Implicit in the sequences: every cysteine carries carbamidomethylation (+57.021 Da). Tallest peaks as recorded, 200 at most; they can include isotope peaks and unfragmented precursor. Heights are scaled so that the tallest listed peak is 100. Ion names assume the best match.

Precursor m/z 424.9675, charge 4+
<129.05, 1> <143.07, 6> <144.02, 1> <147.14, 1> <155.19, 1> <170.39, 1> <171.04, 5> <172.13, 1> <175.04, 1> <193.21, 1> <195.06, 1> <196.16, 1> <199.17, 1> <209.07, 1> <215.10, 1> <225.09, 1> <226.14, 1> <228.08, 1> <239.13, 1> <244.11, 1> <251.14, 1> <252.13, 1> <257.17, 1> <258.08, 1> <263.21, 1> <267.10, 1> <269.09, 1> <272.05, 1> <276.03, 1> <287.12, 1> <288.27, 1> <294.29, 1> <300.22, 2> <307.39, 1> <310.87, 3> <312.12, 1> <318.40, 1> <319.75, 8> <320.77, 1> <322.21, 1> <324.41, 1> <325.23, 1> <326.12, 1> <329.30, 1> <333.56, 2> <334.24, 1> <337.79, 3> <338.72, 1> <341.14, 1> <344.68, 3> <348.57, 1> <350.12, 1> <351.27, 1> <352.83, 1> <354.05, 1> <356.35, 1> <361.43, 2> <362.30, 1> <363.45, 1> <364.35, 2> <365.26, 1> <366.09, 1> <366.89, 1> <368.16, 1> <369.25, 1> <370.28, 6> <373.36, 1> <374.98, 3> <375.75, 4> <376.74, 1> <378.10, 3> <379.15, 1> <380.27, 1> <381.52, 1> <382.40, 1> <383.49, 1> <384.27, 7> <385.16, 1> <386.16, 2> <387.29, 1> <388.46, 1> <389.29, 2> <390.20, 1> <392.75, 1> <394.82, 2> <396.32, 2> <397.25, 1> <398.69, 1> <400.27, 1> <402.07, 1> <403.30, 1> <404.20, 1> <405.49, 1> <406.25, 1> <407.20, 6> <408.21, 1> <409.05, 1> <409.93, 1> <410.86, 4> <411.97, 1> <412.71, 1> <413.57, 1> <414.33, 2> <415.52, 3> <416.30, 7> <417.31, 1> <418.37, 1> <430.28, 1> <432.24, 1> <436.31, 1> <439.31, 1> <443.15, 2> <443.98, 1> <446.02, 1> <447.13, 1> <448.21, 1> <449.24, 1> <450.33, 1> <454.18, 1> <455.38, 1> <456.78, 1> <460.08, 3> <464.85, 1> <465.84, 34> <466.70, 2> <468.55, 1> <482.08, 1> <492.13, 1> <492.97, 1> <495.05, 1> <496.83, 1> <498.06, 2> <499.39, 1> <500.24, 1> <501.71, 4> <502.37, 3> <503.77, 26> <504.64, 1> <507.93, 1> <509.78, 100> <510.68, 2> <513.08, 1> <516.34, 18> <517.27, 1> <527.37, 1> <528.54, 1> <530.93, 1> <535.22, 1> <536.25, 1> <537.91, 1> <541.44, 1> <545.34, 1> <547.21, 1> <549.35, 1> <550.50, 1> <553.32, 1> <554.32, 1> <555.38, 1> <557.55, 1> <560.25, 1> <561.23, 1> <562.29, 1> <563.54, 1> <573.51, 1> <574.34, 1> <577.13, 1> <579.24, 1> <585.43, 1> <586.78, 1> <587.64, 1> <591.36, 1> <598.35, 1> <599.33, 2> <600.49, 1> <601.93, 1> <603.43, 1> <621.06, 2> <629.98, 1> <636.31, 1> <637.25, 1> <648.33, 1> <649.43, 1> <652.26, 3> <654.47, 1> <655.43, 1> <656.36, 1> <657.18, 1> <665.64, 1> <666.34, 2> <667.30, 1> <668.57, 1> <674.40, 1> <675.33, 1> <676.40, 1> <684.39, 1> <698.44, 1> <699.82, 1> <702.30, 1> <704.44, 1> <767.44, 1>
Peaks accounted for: 337.79 = y5++ | 465.84 = y8++ | 516.34 = y9++ | 509.78 = y13+++ | 171.04 = b2 | 384.27 = b7++ | 143.07 = a2
Best hit: GIMHNLTAANPQHHR
Confidence: 99%
Mods: none
Elemental formula: C71H113N27O20S
Monoisotopic mass: 1695.8376 Da
Precursor error: +1.9 ppm
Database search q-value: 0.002
Source protein: Galactofuranosyltransferase GlfT2 (glfT2, O53585)
Protein's organism: Mycobacterium tuberculosis
Neutral mass: 1695.841 Da

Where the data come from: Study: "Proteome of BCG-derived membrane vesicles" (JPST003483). Species of origin: Mycobacterium tuberculosis variant bovis BCG. The sample: strain: BCG; material: membrane vesicles; extract: SDS-PAGE in-gel tryptic digest. Protein cleavage by trypsin. Tandem mass spectra were obtained on LTQ Orbitrap Velos Pro. Fragment tolerance: 0.5 m/z.